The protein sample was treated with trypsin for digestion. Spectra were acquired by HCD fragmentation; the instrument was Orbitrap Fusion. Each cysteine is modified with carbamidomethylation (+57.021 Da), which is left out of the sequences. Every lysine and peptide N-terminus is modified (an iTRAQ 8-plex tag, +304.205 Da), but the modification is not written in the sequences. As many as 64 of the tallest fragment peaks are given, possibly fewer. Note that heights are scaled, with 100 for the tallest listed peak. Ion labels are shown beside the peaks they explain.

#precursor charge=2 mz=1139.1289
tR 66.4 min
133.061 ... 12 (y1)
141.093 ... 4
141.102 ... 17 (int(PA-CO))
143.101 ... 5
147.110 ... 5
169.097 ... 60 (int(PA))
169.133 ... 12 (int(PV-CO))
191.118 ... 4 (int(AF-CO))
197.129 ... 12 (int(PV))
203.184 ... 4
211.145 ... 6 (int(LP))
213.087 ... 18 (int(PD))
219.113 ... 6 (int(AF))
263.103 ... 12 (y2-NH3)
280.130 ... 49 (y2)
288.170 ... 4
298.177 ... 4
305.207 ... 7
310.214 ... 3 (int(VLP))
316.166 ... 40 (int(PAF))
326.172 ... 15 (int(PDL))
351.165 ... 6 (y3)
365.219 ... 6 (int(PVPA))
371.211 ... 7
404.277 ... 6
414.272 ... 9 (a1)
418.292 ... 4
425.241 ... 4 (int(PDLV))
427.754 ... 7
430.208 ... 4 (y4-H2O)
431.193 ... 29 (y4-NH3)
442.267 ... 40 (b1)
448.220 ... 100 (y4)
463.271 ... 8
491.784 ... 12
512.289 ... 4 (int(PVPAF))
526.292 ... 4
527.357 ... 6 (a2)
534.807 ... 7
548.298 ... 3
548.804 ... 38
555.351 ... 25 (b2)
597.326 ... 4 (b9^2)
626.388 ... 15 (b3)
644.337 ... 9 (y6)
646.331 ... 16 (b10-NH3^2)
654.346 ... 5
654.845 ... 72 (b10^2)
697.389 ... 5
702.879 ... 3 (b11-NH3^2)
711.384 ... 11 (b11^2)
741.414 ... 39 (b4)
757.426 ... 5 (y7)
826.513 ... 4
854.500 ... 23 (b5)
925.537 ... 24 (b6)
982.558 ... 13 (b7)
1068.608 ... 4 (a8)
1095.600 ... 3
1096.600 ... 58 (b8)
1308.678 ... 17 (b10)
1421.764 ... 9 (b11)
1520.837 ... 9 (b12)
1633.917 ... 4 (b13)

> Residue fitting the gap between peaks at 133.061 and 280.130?
Observed 147.069, residue mass 147.068, matched to phenylalanine (F).

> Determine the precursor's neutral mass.
The neutral mass is 2276.243 Da, from (m/z − 1.00728) × 2.

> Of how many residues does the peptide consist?
It has 19 residues.

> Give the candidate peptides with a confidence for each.
* HIADLAGNPDLVLPVPAFN - very high, 99%

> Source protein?
Beta-enolase (ENO3, Q1KYT0), residues 133 to 151 (shared; other genes: 5).

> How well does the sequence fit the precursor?
m/z calculated: 1139.1309. Resulting error: -1.7 ppm.